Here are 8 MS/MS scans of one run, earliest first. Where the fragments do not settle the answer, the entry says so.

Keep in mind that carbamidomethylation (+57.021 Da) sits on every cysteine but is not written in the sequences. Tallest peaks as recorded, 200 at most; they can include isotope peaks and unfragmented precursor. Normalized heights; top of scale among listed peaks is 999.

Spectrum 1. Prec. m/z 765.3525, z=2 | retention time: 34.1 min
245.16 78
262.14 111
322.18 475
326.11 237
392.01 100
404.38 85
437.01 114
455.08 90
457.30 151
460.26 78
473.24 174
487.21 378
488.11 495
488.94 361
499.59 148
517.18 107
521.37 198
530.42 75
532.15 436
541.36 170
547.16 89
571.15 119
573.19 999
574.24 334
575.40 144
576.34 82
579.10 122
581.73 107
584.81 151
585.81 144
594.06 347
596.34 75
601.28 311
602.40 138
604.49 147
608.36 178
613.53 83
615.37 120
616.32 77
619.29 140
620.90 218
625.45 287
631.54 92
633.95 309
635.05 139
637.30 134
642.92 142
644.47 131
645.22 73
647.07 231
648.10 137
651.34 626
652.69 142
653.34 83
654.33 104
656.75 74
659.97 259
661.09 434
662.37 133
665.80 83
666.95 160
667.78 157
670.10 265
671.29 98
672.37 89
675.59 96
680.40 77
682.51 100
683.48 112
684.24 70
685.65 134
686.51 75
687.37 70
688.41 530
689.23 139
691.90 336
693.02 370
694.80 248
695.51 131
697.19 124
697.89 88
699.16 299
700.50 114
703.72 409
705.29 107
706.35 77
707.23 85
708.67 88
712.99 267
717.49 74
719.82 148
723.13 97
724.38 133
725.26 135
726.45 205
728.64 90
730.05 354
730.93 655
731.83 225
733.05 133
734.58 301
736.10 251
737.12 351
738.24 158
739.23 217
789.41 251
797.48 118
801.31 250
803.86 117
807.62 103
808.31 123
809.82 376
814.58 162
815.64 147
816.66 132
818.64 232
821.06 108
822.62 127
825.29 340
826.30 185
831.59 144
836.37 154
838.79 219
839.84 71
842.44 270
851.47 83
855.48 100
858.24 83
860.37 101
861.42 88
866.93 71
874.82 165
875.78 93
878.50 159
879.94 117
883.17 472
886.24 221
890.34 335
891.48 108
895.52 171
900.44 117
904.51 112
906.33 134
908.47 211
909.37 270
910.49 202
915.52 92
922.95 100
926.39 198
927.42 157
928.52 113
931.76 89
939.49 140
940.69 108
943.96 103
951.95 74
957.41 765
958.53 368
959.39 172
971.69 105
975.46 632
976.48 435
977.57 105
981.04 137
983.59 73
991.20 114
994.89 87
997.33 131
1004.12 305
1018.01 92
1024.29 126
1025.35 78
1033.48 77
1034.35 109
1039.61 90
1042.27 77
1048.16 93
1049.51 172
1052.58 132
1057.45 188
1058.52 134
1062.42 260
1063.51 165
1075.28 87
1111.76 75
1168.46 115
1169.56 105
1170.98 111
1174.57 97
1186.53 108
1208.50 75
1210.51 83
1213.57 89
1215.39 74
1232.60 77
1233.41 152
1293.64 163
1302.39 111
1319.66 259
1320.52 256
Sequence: FPVEMTHN(+0.98)HNFR
Confidence in the match: highly likely
Peak identities:
* 322.18 = y2 +FR
* 573.19 = y4 +HN
* 688.41 = y5 +N(+0.98)
* 825.29 = y6 +H
* 926.39 = y7 +T
* 1057.45 = y8 +M
* 1186.53 = y9 +E
* 594.06 = y9++
* 691.90 = y11++ +PV
* 245.16 = b2 +FP
* 473.24 = b4 +VE
* 705.29 = b6 +MT
* 842.44 = b7 +H
* 957.41 = b8 +N(+0.98)
* 1208.50 = b10 +HN
* 326.11 = b3-H2O
* 574.24 = y4 isotope
* 689.23 = y5 isotope
* 826.30 = y6 isotope
* 958.53 = b8 isotope
* 1058.52 = y8 isotope

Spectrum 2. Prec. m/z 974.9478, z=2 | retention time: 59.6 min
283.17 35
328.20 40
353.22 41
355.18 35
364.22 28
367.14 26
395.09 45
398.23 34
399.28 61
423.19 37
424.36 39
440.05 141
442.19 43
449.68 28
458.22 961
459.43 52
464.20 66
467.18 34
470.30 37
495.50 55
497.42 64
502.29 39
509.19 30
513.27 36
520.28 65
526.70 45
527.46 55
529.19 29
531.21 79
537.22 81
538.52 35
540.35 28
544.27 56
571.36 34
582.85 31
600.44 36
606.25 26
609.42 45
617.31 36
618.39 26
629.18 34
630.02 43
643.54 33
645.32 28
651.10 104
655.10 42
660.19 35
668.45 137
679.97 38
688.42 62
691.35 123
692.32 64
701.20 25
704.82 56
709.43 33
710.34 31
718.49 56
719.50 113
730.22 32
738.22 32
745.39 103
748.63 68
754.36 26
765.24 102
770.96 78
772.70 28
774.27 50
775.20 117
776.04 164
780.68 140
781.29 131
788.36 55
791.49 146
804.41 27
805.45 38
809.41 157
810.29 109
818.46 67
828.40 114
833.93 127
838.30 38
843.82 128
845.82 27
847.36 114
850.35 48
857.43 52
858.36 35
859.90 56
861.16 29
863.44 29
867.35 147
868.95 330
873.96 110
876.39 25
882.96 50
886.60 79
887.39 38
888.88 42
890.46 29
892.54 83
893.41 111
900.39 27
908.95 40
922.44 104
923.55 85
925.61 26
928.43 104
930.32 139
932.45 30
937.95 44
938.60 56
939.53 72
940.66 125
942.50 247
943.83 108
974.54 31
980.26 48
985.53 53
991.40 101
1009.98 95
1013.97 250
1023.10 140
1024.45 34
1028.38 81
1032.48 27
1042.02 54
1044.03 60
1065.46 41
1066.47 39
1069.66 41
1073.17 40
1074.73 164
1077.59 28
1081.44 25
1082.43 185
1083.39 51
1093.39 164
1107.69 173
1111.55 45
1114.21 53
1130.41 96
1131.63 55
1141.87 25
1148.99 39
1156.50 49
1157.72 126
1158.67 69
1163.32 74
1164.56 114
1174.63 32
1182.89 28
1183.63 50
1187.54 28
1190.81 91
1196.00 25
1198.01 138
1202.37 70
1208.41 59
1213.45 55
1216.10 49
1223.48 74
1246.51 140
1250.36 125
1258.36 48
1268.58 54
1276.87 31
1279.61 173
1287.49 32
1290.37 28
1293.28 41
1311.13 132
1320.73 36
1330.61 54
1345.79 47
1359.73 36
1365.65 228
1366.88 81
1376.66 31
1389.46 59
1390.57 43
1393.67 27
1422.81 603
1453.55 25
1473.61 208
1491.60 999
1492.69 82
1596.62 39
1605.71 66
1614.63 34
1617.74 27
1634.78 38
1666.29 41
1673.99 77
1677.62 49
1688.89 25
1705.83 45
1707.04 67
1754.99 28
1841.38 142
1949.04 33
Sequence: PDADKGPWCFTTDPSVR
Confidence in the match: almost certain
Peak identities:
* 458.22 = y4
* 922.44 = y8
* 1082.43 = y9 +C
* 1268.58 = y10 +W
* 1365.65 = y11 +P
* 1422.81 = y12 +G
* 776.04 = y13++ +K
* 868.95 = y15++ +AD
* 867.35 = b8
* 1376.66 = b12
* 1491.60 = b13 +D
* 1065.46 = y9-NH3
* 509.19 = b5-H2O
* 850.35 = b8-NH3
* 1156.50 = b10-H2O
* 1473.61 = b13-H2O
* 1083.39 = y9 isotope
* 1492.69 = b13 isotope

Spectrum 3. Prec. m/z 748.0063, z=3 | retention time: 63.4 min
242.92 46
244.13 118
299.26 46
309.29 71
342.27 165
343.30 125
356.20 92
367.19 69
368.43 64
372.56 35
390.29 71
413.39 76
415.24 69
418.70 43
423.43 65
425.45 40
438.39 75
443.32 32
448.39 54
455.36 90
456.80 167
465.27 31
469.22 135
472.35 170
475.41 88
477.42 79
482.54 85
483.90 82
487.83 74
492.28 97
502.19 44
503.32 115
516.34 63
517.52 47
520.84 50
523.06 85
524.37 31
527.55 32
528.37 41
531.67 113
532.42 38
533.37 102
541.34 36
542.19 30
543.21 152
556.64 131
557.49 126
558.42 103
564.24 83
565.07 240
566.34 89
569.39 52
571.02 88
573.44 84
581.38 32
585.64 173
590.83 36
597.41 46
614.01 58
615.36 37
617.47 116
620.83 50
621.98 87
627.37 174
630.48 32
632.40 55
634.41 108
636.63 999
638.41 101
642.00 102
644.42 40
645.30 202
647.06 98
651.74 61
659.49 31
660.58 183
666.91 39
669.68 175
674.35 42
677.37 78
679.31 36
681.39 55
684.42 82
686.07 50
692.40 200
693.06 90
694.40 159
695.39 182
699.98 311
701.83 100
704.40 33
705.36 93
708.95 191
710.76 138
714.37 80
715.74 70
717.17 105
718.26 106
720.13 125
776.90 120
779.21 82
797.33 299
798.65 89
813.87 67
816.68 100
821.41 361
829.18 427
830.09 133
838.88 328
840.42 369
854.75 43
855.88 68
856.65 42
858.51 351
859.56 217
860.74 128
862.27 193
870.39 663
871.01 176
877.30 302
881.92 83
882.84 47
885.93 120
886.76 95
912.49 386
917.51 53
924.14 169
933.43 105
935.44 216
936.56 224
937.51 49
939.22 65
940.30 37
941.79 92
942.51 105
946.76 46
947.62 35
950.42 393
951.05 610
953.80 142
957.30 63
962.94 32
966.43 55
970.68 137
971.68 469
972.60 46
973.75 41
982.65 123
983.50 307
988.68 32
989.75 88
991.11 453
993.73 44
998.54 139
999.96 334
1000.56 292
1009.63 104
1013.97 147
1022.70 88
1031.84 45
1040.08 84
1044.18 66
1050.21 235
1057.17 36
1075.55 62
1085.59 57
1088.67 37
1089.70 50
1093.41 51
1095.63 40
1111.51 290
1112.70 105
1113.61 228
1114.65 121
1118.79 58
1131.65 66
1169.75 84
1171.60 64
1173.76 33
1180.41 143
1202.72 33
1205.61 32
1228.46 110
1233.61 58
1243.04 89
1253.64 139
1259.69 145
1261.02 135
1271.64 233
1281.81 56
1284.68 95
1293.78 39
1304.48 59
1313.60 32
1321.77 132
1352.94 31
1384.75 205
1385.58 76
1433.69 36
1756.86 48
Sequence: (+27.99)-KCSYTEDAQCIDGTIEVPK
Confidence in the match: about even
Lower-ranked matches: KCS(+27.99)YTEDAQCIDGTIEVPK, less likely; K(+27.99)CSYTEDAQCIDGTIEVPK, less likely; KCSYT(+27.99)EDAQCIDGTIEVPK, less likely
Peak identities, assuming the first:
* 244.13 = y2 +PK
* 343.30 = y3 +V
* 472.35 = y4 +E
* 858.51 = y8
* 971.68 = y9 +I
* 1131.65 = y10 +C
* 566.34 = y10++
* 1259.69 = y11 +Q
* 630.48 = y11++
* 838.88 = y15++
* 797.33 = b6
* 912.49 = b7 +D
* 456.80 = b7++
* 983.50 = b8 +A
* 492.28 = b8++
* 1111.51 = b9 +Q
* 1271.64 = b10 +C
* 636.63 = b10++
* 1384.75 = b11 +I
* 693.06 = b11++
* 829.18 = b14++ +DGT
* 885.93 = b15++ +I
* 950.42 = b16++ +E
* 999.96 = b17++ +V
* 455.36 = y4-NH3
* 299.26 = b2-H2O
* 966.43 = b8-NH3
* 627.37 = b10-H2O++
* 991.11 = b17-H2O++
* 859.56 = y8 isotope
* 972.60 = y9 isotope
* 1112.70 = b9 isotope
* 1385.58 = b11 isotope

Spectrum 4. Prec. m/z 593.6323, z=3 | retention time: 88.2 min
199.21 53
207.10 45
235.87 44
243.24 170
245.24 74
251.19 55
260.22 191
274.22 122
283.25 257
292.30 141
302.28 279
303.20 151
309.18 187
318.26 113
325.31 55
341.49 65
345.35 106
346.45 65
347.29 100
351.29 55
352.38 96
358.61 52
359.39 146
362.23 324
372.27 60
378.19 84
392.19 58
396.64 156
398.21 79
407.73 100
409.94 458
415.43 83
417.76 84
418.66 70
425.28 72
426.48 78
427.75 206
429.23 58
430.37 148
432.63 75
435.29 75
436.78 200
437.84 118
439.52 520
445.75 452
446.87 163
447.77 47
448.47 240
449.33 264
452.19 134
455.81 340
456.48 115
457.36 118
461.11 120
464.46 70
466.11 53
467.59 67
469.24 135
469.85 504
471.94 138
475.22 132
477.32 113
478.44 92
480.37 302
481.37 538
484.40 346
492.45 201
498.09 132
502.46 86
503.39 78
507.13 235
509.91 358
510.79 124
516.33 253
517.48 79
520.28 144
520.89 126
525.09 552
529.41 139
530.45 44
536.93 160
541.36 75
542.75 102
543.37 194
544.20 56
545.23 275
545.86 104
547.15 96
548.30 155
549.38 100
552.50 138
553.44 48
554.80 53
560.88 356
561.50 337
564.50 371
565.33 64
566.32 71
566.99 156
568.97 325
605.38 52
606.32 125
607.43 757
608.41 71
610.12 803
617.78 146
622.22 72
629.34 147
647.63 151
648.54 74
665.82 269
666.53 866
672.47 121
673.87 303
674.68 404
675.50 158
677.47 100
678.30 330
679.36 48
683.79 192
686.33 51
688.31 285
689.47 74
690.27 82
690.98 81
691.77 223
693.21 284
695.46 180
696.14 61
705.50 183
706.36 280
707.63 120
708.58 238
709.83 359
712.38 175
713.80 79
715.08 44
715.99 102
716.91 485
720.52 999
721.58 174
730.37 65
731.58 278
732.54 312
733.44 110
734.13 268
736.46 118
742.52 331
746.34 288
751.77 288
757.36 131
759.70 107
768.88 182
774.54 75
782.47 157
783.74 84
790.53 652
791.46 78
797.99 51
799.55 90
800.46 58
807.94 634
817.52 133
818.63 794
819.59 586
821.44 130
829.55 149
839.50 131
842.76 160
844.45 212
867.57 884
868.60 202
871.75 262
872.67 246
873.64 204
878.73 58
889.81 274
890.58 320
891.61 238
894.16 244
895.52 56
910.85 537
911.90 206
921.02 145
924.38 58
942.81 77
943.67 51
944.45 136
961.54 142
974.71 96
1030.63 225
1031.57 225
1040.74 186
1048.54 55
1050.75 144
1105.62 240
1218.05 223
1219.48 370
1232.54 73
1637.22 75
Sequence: VNW(+31.99)EEEAASGLLTSLK
Confidence in the match: more likely than not
Peak identities:
* 260.22 = y2 +LK
* 347.29 = y3 +S
* 448.47 = y4 +T
* 561.50 = y5 +L
* 731.58 = y7 +GL
* 818.63 = y8 +S
* 409.94 = y8++
* 445.75 = y9++ +A
* 783.74 = y14++
* 690.27 = b5
* 890.58 = b7 +EA
* 961.54 = b8 +A
* 1048.54 = b9 +S
* 525.09 = b9++
* 1105.62 = b10 +G
* 666.53 = b12++ +LL
* 716.91 = b13++ +T
* 430.37 = y4-H2O
* 807.94 = b15-H2O++
* 543.37 = b4-H2O or y5-H2O
* 610.12 = y12++ or b11++
* 674.68 = y6 or y13++

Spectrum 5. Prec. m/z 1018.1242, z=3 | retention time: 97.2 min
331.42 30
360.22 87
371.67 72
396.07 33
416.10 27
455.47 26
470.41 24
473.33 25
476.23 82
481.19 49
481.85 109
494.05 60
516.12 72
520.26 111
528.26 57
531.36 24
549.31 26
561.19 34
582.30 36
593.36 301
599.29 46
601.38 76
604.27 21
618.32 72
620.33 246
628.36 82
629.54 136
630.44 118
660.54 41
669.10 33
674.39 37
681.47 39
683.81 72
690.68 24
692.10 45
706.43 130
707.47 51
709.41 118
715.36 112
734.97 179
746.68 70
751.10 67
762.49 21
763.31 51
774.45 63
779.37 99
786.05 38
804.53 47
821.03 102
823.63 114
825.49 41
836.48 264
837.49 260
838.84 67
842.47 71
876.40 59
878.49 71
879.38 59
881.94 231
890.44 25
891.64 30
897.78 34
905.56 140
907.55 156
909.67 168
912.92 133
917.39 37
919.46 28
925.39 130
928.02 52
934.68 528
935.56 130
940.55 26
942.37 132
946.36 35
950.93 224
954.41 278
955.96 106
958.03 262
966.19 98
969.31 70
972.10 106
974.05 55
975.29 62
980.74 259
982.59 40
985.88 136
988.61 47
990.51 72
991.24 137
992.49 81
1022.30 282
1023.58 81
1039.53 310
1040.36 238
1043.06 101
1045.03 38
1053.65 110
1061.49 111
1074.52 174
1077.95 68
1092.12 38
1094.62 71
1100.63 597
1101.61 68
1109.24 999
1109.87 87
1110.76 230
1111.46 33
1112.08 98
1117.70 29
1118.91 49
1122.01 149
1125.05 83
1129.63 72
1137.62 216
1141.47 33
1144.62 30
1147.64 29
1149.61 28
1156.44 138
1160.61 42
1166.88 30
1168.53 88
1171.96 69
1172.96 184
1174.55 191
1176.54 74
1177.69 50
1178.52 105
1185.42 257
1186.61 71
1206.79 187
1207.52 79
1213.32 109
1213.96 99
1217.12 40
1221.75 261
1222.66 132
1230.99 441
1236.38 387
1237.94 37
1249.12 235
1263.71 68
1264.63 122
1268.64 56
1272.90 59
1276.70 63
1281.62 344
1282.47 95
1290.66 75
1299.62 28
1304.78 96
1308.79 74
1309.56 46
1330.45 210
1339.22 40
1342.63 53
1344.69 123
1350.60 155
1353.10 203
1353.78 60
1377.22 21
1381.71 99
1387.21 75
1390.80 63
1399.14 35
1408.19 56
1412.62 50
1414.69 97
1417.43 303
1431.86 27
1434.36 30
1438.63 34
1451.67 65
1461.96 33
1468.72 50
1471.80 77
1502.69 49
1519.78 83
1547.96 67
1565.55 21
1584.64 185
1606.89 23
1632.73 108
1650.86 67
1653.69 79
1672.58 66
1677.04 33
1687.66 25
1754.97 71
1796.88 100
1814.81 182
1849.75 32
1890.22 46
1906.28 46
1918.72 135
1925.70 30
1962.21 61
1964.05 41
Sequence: GVAHNNLMAMAQETGDNLYWGSVTGSQSN
Confidence in the match: almost certain
Peak identities:
* 779.37 = y8
* 836.48 = y9 +G
* 1412.62 = y13
* 1584.64 = y15 +GD
* 1814.81 = y17 +ET
* 706.43 = b7
* 1039.53 = b10 +MAM
* 520.26 = b10++
* 1468.72 = b14
* 734.97 = b14++
* 821.03 = b16++ +GD
* 1754.97 = b17 +N
* 934.68 = b18++ +L
* 1109.24 = b20++ +YW
* 1137.62 = b21++ +G
* 1230.99 = b23++ +SV
* 1353.10 = b26++ +TGS
* 1417.43 = b27++ +Q
* 674.39 = y7-H2O
* 1168.53 = y11-NH3
* 1796.88 = y17-H2O
* 593.36 = y6 or b6
* 707.47 = b7 isotope
* 1040.36 = b10 isotope

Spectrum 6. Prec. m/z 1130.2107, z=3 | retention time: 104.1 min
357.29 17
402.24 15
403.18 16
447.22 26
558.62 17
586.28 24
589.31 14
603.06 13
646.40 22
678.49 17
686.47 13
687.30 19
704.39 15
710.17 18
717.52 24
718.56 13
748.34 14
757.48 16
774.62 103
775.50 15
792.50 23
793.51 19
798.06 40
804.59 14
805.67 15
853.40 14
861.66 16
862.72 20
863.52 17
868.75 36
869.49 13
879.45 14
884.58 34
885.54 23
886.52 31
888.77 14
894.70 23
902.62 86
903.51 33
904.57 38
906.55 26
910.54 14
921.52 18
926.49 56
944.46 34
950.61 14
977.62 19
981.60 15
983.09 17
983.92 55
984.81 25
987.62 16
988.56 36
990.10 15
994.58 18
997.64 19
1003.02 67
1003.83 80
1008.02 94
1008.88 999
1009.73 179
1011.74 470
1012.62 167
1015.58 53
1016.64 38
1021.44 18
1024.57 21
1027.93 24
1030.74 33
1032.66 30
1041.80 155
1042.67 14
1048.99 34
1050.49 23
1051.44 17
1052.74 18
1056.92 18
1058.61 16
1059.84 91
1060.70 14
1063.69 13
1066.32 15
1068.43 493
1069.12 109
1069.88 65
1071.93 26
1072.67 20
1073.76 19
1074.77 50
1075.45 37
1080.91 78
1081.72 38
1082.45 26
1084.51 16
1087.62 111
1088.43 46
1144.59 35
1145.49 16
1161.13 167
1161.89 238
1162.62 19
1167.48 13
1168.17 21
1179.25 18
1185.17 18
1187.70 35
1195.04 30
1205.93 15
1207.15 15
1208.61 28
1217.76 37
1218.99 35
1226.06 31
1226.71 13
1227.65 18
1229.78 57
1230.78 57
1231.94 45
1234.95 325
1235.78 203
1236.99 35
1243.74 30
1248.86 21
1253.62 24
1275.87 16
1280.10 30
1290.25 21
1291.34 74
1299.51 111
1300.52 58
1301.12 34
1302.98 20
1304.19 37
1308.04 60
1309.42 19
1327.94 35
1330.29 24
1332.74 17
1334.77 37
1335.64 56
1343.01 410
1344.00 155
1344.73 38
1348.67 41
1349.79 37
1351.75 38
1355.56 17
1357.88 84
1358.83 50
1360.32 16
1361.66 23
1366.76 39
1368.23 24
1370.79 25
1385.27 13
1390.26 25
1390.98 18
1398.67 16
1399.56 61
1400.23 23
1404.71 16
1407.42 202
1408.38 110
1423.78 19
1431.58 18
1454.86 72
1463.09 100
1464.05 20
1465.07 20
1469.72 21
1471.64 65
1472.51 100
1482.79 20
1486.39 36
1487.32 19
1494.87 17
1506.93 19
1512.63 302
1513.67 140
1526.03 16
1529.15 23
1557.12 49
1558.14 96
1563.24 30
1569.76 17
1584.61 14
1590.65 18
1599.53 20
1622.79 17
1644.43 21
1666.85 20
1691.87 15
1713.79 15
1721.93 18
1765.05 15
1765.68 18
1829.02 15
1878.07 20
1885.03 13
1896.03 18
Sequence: AGFGNQESEFWLGNEN(+0.98)LHQLTLQGNWELR
Confidence in the match: about even
Lower-ranked matches: AGFGNQESEFWLGNENLHQ(+0.98)LTLQGNWELR, less likely; AGFGNQESEFWLGN(+0.98)ENLHQLTLQGNWELR, less likely
Peak identities, assuming the first:
* 717.52 = y5
* 774.62 = y6 +G
* 902.62 = y7 +Q
* 1015.58 = y8 +L
* 1229.78 = y10 +LT
* 1357.88 = y11 +Q
* 926.49 = y15++
* 1011.74 = y17++ +GN
* 1068.43 = y18++ +L
* 1161.89 = y19++ +W
* 1234.95 = y20++ +F
* 1343.01 = y22++ +SE
* 1407.42 = y23++ +E
* 1087.62 = y27+++
* 447.22 = b5
* 1253.62 = b11
* 1187.70 = b21++
* 1348.67 = b12-H2O
* 1059.84 = y18-H2O++ or y18-NH3++
* 1463.09 = y24-H2O++ or y24-NH3++
* 718.56 = y5 isotope
* 775.50 = y6 isotope
* 903.51 = y7 isotope
* 1349.79 = b12-H2O isotope
* 1358.83 = y11 isotope

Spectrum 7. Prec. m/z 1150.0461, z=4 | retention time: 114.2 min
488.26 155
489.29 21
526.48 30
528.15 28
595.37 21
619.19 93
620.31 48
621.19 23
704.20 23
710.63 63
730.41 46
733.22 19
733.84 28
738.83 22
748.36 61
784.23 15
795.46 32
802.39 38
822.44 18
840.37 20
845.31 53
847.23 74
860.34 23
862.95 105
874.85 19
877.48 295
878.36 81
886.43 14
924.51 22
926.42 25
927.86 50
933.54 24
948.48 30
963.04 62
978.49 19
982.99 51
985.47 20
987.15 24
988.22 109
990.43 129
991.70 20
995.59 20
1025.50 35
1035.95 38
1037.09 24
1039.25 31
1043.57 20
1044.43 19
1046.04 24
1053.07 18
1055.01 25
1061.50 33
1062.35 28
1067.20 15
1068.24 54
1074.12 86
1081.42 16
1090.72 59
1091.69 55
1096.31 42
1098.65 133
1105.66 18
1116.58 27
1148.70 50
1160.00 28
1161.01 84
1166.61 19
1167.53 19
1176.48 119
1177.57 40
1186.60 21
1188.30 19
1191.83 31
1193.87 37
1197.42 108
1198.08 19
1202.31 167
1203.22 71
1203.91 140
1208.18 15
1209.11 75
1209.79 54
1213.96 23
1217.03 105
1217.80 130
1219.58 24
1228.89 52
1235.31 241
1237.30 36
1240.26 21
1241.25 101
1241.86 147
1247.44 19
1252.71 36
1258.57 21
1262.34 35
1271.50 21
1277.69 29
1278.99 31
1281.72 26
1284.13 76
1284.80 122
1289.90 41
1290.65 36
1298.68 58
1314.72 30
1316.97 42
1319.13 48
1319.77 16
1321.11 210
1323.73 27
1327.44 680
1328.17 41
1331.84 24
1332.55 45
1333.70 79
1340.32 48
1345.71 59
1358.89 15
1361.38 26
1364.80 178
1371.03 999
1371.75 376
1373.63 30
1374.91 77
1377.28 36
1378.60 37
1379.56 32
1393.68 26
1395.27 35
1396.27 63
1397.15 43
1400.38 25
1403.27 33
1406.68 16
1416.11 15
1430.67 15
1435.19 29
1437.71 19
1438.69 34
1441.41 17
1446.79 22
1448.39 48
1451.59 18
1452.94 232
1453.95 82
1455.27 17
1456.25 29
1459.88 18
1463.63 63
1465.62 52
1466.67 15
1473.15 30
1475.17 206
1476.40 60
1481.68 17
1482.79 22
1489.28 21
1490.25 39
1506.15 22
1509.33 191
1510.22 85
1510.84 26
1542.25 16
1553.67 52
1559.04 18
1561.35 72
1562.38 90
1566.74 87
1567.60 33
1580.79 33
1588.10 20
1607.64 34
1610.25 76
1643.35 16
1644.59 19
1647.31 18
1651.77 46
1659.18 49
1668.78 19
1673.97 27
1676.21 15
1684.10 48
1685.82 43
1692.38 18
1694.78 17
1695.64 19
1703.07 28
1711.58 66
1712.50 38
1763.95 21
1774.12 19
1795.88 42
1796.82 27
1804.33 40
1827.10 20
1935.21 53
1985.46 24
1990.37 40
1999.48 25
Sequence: LEPGKEYLIMGLDGATYDLEGHPQYLLDSN(+0.98)SWIEEMPSER
Confidence in the match: more likely than not
Lower-ranked matches: LEPGKEYLIMGLDGATYDLEGHPQYLLDSNSWIEEMPSER selected as M+1, less likely
Peak identities, assuming the first:
* 488.26 = y4
* 619.19 = y5 +M
* 748.36 = y6 +E
* 877.48 = y7 +E
* 990.43 = y8 +I
* 1176.48 = y9 +W
* 1378.60 = y11 +N(+0.98)S
* 1465.62 = y12 +S
* 1373.63 = y23++
* 1043.57 = b9
* 1202.31 = b22++
* 1452.94 = b26++
* 1509.33 = b27++ +L
* 1566.74 = b28++ +D
* 1610.25 = b29++ +S
* 1074.12 = b29+++
* 1804.33 = b32++ +N(+0.98)SW
* 1241.25 = b33+++ +I
* 1327.44 = b35+++ +EE
* 1371.03 = b36+++ +M
* 1475.17 = b39+++ +PSE
* 860.34 = y7-NH3
* 1025.50 = b9-H2O
* 1241.86 = b23-H2O++
* 1364.80 = y23-H2O++ or b36-H2O+++
* 489.29 = y4 isotope
* 620.31 = y5 isotope
* 878.36 = y7 isotope
* 1177.57 = y9 isotope
* 1379.56 = y11 isotope
* 1466.67 = y12 isotope

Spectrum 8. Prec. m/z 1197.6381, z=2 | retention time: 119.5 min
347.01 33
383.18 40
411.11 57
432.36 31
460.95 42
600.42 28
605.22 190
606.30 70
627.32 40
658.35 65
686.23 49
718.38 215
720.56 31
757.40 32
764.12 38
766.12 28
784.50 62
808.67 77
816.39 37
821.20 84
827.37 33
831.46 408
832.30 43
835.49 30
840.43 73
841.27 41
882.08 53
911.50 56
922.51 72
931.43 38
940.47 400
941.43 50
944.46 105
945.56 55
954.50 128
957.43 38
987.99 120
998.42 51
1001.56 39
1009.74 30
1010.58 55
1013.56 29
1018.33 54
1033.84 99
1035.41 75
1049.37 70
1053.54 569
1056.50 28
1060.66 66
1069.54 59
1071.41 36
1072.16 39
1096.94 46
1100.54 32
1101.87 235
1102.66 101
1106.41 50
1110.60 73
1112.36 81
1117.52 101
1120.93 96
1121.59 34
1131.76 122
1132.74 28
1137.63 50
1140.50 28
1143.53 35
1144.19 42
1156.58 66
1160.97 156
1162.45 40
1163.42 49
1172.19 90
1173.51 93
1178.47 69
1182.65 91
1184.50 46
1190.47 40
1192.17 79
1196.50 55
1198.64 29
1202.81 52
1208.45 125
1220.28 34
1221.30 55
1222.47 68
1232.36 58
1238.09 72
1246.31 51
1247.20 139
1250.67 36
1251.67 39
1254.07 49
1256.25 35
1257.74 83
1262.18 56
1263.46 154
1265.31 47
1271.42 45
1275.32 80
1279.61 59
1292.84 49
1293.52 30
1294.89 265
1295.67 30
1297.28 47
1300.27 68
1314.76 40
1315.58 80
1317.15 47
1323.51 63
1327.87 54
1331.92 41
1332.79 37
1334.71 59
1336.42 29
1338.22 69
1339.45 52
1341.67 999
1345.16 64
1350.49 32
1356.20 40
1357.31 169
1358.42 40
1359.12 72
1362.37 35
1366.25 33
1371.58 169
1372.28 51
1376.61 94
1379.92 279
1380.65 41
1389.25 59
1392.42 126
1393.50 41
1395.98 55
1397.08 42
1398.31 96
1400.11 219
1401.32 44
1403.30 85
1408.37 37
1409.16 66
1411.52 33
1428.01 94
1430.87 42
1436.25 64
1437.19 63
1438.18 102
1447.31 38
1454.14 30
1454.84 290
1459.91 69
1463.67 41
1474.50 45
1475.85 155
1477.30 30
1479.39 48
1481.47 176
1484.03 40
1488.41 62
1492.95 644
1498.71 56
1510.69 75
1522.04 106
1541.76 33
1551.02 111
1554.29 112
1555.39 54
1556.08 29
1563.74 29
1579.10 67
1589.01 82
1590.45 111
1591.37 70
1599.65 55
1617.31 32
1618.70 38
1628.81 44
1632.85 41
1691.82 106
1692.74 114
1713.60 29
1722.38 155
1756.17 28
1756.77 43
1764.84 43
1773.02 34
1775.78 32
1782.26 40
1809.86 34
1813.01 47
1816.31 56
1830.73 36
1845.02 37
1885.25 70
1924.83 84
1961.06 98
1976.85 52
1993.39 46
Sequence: VPTADLEDVLPLAEDITNILSK(+27.99)
Confidence in the match: less likely
Lower-ranked matches: VPTADLEDVLPLAEDITNILS(+27.99)K, less likely
Peak identities, assuming the first:
* 816.39 = y7
* 931.43 = y8 +D
* 1060.66 = y9 +E
* 1131.76 = y10 +A
* 1341.67 = y12 +PL
* 1454.84 = y13 +L
* 940.47 = b9
* 1053.54 = b10 +L
* 1334.71 = b13 +PLA
* 1463.67 = b14 +E
* 1691.82 = b16 +DI
* 922.51 = b9-H2O
* 941.43 = b9 isotope
* 1132.74 = y10 isotope
* 1692.74 = b16 isotope

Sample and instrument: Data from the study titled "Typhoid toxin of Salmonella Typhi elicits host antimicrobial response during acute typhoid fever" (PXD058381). Taxonomy: Homo sapiens. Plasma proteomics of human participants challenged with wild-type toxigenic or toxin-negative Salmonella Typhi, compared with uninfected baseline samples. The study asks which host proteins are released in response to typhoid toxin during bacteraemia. Experimental condition: material: blood plasma, immunodepleted of 14 abundant proteins. Proteolytic enzyme: trypsin. The measurements used LTQ Orbitrap Elite as the mass spectrometer and CID for fragmentation. The fragment scans are low resolution (about ±0.5 m/z).